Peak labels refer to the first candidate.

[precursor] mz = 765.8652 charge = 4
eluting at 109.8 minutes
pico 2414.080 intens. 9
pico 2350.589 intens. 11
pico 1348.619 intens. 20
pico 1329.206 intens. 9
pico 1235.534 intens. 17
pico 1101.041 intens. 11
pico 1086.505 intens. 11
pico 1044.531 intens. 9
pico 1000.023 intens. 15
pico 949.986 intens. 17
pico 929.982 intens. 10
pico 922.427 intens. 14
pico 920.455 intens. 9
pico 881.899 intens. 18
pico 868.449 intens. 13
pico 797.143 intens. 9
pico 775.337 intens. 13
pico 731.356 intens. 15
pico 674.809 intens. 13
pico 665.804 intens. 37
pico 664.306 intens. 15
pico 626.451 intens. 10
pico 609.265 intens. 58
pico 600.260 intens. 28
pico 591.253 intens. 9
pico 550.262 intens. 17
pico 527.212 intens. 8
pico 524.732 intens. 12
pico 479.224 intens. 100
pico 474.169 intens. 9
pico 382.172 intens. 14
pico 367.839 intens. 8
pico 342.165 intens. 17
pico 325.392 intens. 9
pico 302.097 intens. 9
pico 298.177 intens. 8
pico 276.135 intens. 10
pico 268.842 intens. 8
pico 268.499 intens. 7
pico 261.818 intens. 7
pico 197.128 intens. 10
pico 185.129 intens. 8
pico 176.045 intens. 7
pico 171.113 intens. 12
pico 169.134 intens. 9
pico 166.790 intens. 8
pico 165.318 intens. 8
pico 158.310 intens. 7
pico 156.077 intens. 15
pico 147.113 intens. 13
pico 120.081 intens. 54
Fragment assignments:
156.077: y1 +H
382.172: y3 +PE
479.224: y4 +P
550.262: y5 +A
664.306: y6 +N
1086.505: y9 +FFQ
1235.534: b11
1348.619: b12 +I
674.809: b12²⁺
731.356: b13²⁺ +I
881.899: b16²⁺ +ADD
775.337: y7-NH3
609.265: b11-H2O²⁺
665.804: b12-H2O²⁺
922.427: b17-H2O²⁺
185.129: int IA
276.135: int FQ
302.097: int ADD
120.081: Imm-F
First choice: (cam)-M(ox)DDGQVRTASTIIADDVIFFQNAPPEH - speculative; or M(ox)DD(cam)GQVRTASTIIADDVIFFQNAPPEH - speculative; or M(ox)D(cam)DGQVRTASTIIADDVIFFQNAPPEH - speculative
The doubt is over which residue is modified.
Neutral mass: 3059.432 Da

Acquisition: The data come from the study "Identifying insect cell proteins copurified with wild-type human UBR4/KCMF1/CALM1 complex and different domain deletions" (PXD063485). Organism: Trichoplusia ni. The sample: strain: High Five cells; material: purified recombinant human UBR4/KCMF1/CALM1 complex with copurified insect proteins; extract: HisTrap affinity and size-exclusion purification. Digest: trypsin. The peptide ions were fragmented by HCD; the mass spectrometer was Orbitrap Exploris 480.